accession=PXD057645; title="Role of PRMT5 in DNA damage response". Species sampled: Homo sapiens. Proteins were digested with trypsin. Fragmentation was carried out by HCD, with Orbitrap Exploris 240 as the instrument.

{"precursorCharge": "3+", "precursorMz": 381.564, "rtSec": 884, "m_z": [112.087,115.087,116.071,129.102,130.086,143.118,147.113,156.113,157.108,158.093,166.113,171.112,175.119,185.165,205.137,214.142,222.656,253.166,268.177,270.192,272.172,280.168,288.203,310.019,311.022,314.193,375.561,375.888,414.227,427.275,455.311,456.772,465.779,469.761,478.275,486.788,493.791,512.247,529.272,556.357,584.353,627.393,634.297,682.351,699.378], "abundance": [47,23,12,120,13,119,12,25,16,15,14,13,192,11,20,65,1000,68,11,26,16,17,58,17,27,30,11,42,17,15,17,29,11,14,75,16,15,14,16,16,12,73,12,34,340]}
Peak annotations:
mz,ion
112.09,imm. R-NH3
143.12,a2
157.11,y1-H2O
158.09,y1-NH3
166.11,y2++
171.11,b2
175.12,y1
214.14,y3-NH3++
222.66,y3++
270.19,internal LR
280.17,y4++
314.19,y2-NH3
375.56,prec-H2O+++
375.89,prec-NH3+++
414.23,y6-NH3++
427.28,y3-NH3
455.31,b4
478.28,y7-NH3++
486.79,y7++
529.27,internal KRED
556.36,a5
584.35,b5
682.35,b6-NH3
699.38,b6
Leading candidate: GLKREDLRR
Confidence in the match: 99%
Modifications: none
Molecular formula: C47H87N19O14
Monoisotopic mass: 1141.6680 Da
Bonds covered: 6 of 8
Source protein: Elongation factor Tu, mitochondrial (TUFM, P49411)
Organism: Homo sapiens
Precursor neutral mass: 1141.670 Da
Order not shown by the fragments: G1-L2, K3-R4